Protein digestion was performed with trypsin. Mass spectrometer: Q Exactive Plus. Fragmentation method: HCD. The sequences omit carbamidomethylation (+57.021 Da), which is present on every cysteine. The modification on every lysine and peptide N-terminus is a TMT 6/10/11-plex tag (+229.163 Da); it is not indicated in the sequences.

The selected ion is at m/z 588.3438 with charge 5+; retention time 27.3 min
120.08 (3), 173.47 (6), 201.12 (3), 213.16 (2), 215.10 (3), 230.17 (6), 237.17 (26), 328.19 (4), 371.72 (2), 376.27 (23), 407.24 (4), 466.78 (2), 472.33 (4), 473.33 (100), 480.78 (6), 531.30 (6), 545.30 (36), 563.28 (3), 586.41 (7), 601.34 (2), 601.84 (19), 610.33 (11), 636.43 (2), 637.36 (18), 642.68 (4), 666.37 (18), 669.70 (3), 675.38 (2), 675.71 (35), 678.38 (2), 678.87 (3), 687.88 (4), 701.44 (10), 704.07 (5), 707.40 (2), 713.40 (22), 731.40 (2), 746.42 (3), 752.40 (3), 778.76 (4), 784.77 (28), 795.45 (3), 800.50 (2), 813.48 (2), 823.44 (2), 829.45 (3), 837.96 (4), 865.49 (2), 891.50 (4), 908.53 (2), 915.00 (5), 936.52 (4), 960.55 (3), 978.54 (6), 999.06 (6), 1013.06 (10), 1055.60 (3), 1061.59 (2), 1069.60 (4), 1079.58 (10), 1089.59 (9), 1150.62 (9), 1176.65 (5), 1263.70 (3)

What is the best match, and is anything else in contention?
RINEAFEIATSGRPGPVLVDLPK
Est. probability: 99%
Not ruled out: none

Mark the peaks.
120.08 immonium F
213.16 int(VL)
215.10 int(VD)
230.17 intact tag
237.17 y2(2+)
328.19 int(LVD)
371.72 b4(2+)
376.27 y1
407.24 b5(2+)
473.33 y2
480.78 b6(2+)
545.30 b7(2+)
586.41 y3
601.84 b8(2+)
610.33 b15(3+)
637.36 b9(2+)
642.68 b16(3+)
675.71 b17(3+)
678.87 b10-H2O(2+)
687.88 b10(2+)
701.44 y4
713.40 b18(3+)
731.40 b11(2+)
746.42 b19(3+)
784.77 b20(3+)
800.50 y5
813.48 b5
829.45 b13-NH3(2+)
837.96 b13(2+)
915.00 b15(2+)
960.55 b6
1013.06 b17(2+)
1061.59 a7
1069.60 b18(2+)
1089.59 b7
1176.65 b20(2+)

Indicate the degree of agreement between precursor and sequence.
The calculated value is m/z 588.3443, and the resulting error is -0.9 ppm.

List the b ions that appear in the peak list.
b4, b5, b6, b7, b8, b9, b10, b11, b13, b15, b16, b17, b18, b19 and b20.

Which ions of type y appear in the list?
y1, y2, y3, y4 and y5.